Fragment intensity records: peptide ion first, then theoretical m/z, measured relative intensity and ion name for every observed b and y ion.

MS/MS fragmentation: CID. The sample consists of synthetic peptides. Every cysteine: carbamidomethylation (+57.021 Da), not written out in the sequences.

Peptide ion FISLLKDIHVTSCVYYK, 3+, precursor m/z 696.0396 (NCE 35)
261.160 7 b2
310.176 3 y2
348.192 3 b3
461.276 4 b4
473.239 2 y3
534.316 24 b9^2
572.308 2 y4
574.360 3 b5
578.776 7 y9^2
583.850 14 b10^2
634.374 5 b11^2
635.318 100 y10^2
677.890 11 b12^2
702.455 2 b6
732.339 4 y5
756.879 6 y12^2
757.905 10 b13^2
807.440 7 b14^2
813.421 12 y13^2
817.482 63 b7
819.371 14 y6
869.963 5 y14^2
888.971 3 b15^2
913.479 76 y15^2
920.418 37 y7
930.566 6 b8
970.021 4 y16^2
1019.487 28 y8
1067.625 3 b9
1156.546 2 y9

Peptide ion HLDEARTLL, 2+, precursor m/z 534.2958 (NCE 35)
251.150 46 b2
361.683 2 b6^2
366.177 7 b3
412.206 6 b7^2
468.749 31 b8^2
495.220 10 b4
502.335 3 y4
573.372 18 y5
702.414 18 y6
722.358 1 b6
817.441 100 y7
930.525 27 y8

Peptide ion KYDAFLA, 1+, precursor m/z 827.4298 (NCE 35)
292.166 1 b2
350.207 5 y3
407.193 14 b3
478.230 9 b4
536.271 5 y5
625.298 52 b5
699.335 2 y6
738.382 100 b6

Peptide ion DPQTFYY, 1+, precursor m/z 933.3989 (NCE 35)
341.146 1 b3
442.193 6 b4
589.262 32 b5
721.319 4 y5
752.325 100 b6
818.372 4 y6

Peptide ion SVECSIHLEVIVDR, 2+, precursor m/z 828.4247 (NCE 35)
290.146 9 y2
316.150 4 b3
389.214 12 y3
407.182 3 b7^2
422.250 4 y7^2
463.724 7 b8^2
490.780 6 y8^2
502.298 29 y4
528.245 9 b9^2
547.322 1 y9^2
563.213 4 b5
577.779 7 b10^2
590.838 6 y10^2
601.367 36 y5
634.321 3 b11^2
670.853 38 y11^2
676.297 3 b6
683.855 9 b12^2
730.409 38 y6
735.375 42 y12^2
741.369 12 b13^2
784.909 29 y13^2
813.356 38 b7
843.493 48 y7
926.440 20 b8
980.552 100 y8
1055.483 20 b9
1093.636 22 y9
1154.551 23 b10
1180.668 25 y10
1267.635 17 b11
1340.699 9 y11
1366.703 13 b12
1469.742 6 y12
1481.730 14 b13

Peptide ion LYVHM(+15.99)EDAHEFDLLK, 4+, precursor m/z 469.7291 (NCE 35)
277.155 5 b2
373.281 2 y3
451.243 2 y7^2
452.697 5 b7^2
455.211 3 y11^3
486.761 16 y8^2
488.308 2 y4
500.898 5 y12^3
501.878 3 b12^3
533.921 100 y13^3
588.275 58 y14^3
635.376 1 y5
682.314 4 y11^2
750.843 2 y12^2
752.314 2 b12^2
764.419 1 y6
808.856 3 b13^2

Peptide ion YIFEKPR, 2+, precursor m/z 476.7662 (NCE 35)
175.119 2 y1
272.172 9 y2
277.155 23 b2
338.692 82 y5^2
389.710 8 b6^2
395.235 18 y6^2
400.267 18 y3
424.223 6 b3
529.309 19 y4
553.266 5 b4
676.378 100 y5
681.361 1 b5
789.462 1 y6